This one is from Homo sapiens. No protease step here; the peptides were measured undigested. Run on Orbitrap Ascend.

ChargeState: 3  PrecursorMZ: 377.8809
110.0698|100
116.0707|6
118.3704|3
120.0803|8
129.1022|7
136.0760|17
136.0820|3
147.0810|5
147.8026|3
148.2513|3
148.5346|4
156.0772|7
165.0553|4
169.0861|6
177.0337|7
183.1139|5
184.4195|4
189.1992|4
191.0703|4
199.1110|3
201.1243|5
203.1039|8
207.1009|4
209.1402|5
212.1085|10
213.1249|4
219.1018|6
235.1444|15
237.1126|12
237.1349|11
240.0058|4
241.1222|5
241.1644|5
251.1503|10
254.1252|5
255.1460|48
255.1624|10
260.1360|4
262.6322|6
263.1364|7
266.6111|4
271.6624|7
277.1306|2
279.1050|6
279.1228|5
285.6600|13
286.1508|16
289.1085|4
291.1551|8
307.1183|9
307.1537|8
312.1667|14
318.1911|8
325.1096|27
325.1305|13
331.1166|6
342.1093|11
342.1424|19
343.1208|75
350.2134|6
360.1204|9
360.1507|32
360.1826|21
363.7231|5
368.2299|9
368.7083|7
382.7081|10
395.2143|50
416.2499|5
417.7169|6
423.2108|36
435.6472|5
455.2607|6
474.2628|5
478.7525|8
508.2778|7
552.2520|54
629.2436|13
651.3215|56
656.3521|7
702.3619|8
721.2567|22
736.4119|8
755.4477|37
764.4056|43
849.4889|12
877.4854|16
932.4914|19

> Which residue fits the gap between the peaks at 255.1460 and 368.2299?
The peaks are 113.0839 apart, matching leucine or isoleucine (L/I) with residue mass 113.0841.

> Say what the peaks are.
110.0698  H immonium
203.1039  b3-18^2+
212.1085  b3^2+
237.1349  y2-18
255.1460  y2
286.1508  b2
368.2299  y3
382.7081  b6^2+
395.2143  a3
423.2108  b3
552.2520  b4
651.3215  b5
736.4119  a6
764.4056  b6
849.4889  a7
877.4854  b7

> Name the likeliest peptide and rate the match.
REHEVLIHV
Reliability: confident, 99%

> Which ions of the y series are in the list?
y2 and y3.